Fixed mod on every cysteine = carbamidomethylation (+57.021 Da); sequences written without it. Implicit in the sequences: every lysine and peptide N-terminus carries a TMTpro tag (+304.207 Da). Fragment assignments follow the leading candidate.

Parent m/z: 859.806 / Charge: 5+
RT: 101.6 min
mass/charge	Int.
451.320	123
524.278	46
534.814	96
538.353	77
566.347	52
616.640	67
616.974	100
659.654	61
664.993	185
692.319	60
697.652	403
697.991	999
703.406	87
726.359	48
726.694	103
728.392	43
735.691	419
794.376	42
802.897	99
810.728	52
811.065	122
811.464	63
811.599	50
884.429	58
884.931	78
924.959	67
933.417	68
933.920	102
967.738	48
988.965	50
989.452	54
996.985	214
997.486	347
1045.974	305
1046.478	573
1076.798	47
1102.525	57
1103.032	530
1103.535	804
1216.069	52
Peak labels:
451.320,y1+ +K
566.347,y2+ +D
703.406,y3+ +H
794.376,y10++
933.417,y12++ +YD
1045.974,y14++ +PQ
697.652,y14+++
1102.525,y15++ +L
534.814,b4++
728.392,b7++ +SHY
616.640,b10+++ +NYD
659.654,b11+++ +E
697.991,b12+++ +D
1103.032,b13++ +L
735.691,b13+++
810.728,b15+++ +PQ
802.897,y11-H3PO4++
884.429,y12-H3PO4++
996.985,y14-H3PO4++
616.974,b10+++ isotope
811.065,b15+++ isotope
884.931,y12-H3PO4++ isotope
933.920,y12++ isotope
997.486,y14-H3PO4++ isotope
1046.478,y14++ isotope
1103.535,b13++ isotope
Putative peptide: SKEDSHYNYDEDLPQYDS(+79.97)NDDFLIHDK [probable]
Modifications: phosphorylation on S18
Calculated monoisotopic mass: 4293.9837 Da
Bonds covered: 11 of 26
Species: Plasmodium falciparum
Neutral mass: 4293.994 Da
Residues the ladder does not order: S1-D4, S5-Y7, N8-D10, P14-Q15, Y16-D17, S18-I24

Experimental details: Organism: Plasmodium falciparum 3D7. Sample details: strain: 3D7; material: schizonts; treatment: compound 2 for 2 h then washout for 15 min; extract: phosphopeptides (SMOAC TiO2 and Fe-NTA), high pH reversed-phase fraction; tmt mix: PKG-GFP control, pkg T695A and pkg T695E lines (rapamycin treated), 3 biological x 2 technical replicates; fraction: 4. Proteolysis: trypsin. Mass spectrometer: Orbitrap Eclipse. Fragmentation method: CID.